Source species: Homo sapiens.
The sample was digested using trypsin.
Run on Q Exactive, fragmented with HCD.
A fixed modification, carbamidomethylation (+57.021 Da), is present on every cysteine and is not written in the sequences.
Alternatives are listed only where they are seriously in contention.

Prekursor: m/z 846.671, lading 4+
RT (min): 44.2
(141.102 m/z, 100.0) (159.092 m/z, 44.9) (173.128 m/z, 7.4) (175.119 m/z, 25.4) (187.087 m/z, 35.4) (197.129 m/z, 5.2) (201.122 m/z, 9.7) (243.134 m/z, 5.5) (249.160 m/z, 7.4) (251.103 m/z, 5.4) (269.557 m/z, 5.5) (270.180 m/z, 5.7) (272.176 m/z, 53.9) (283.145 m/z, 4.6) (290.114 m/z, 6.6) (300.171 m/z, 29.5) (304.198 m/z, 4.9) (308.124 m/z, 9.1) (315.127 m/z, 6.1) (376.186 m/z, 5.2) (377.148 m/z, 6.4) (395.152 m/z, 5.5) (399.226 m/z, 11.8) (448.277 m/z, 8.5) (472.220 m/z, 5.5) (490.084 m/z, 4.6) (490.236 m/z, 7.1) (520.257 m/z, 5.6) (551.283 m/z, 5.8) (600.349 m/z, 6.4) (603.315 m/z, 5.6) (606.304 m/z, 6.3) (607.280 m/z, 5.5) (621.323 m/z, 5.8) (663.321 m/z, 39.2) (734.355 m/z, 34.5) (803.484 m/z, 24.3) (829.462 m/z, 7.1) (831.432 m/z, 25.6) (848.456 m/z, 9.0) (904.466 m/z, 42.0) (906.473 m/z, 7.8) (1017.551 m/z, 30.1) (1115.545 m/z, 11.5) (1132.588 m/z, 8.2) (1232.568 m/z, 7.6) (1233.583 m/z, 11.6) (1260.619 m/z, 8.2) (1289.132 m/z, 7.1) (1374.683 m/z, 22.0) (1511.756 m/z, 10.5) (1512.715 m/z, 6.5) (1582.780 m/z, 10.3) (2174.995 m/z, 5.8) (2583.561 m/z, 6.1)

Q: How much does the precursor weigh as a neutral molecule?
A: M = (m/z − 1.00728) × 4 = 3382.655 Da.

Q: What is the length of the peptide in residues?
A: The peptide has 30 residues.

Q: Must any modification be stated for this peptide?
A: Modifications to report: none.

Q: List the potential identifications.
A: LWSGYSLLYFEGQEKAHNQDLGLAGSCLAR
Confidence: 99%
Other possibilities: none

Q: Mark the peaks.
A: 159.092 = immonium W, 173.128 = int. SL-28, 175.119 = y1, 201.122 = int. SL, 251.103 = int. YS, 272.176 = a2, 290.114 = int. SGY-18, 300.171 = b2, 308.124 = int. SGY, 315.127 = int. EGQ, 399.226 = int. DLGL, 606.304 = y5, 607.280 = b5, 663.321 = y6, 734.355 = y7, 904.466 = y9, 1017.551 = y10, 1115.545 = y11-17, 1132.588 = y11, 1289.132 = y23^2+, 1374.683 = y13, 1511.756 = y14, 1582.780 = y15

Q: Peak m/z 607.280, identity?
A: m/z: 607.280 | Ion: b5 | Description: the first 5 residues (LWSGY), charge 1+

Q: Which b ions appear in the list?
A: b2 and b5.

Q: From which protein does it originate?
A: Collagen alpha-2(IV) chain (COL4A2, P08572), residues 1511 to 1540.

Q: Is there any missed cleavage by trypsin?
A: Yes: after K15 (1 in all).